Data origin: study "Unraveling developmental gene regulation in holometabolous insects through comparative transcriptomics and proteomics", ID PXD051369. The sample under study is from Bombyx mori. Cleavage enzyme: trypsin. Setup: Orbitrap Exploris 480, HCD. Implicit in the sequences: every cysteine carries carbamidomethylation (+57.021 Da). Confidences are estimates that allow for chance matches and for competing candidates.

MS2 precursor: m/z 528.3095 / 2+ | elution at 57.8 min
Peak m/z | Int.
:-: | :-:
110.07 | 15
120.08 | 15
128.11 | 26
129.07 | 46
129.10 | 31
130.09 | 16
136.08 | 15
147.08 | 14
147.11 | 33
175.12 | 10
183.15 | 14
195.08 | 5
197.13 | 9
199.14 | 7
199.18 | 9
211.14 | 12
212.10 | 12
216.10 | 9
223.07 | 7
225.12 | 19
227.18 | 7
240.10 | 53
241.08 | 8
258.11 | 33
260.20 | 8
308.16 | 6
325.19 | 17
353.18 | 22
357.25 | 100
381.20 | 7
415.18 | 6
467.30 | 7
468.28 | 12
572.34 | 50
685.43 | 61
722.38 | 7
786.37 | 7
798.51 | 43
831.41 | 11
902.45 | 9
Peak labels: y1 +K 147.11; y2 +L 260.20; y3 +P 357.25; y5 +SQ 572.34; y6 +L 685.43; y7 +I 798.51; b2 +EQ 258.11; y1-H2O 129.10; y1-NH3 130.09; y4-H2O 467.30; y4-NH3 468.28; b2-H2O 240.10; b2-NH3 241.08; b3-H2O 353.18; PL-CO internal 183.15; IL-CO internal 199.18; PL internal 211.14; SQ internal 216.10; IL internal 227.18
Likeliest peptide: EQILSQPLK
How sure: confident, 99%
PTMs: none | Chemical formula: C47H82N12O15 | Theoretical neutral mass: 1054.6023 Da | Error: +2.1 ppm | Explained intensity: 66% | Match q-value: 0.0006 | From protein: ADP-dependent glucokinase (A0A8R2R125) | Taxon: Bombyx mori | Measured neutral mass: 1054.604 Da | Order not fixed by the main ion series: E1-Q2, S5-Q6